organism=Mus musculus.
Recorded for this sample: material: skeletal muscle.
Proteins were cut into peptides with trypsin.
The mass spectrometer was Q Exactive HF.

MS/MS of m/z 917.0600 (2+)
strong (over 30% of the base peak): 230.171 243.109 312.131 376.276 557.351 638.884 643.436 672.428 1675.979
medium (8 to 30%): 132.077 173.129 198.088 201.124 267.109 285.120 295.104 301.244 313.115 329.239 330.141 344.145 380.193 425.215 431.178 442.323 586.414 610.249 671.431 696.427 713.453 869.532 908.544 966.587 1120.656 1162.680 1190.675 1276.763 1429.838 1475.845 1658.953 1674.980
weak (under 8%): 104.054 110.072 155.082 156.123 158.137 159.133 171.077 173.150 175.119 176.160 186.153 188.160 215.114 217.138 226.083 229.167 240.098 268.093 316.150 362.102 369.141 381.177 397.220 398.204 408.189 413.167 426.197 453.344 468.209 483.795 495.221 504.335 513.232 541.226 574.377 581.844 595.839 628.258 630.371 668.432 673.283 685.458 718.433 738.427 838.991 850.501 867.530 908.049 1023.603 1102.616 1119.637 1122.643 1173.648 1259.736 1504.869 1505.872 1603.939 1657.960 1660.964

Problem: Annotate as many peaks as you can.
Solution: intact tag 230.17 | a1 301.24 | b1 329.24 | y1 376.28 | internal-GPPE 381.18 | b2 442.32 | y7++ 483.80 | b3 557.35 | y3 586.41 | b9++ 595.84 | y10-NH3++ 630.37 | y10++ 638.88 | y4 643.44 | a4 685.46 | b4-NH3 696.43 | b4 713.45 | b6-NH3 850.50 | b6 867.53 | y6 869.53 | parent-H2O++ 908.05 | parent-NH3++ 908.54 | y7 966.59 | y8 1023.60 | y9 1120.66 | a9 1162.68 | b9-NH3 1173.65 | b9 1190.68 | y10-NH3 1259.74 | y10 1276.76 | y12 1504.87 | y12 M+1 1505.87

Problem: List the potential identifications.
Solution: (tmt)-VLDRPGPPEGPLK(tmt) [firm, 99%]

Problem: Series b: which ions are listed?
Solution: b1, b2, b3, b4, b6 and b9.

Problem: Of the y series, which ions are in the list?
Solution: y1, y3, y4, y6, y7, y8, y9, y10 and y12.

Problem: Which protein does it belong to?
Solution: Titin (Ttn, A2ASS6), residues 26587 to 26599.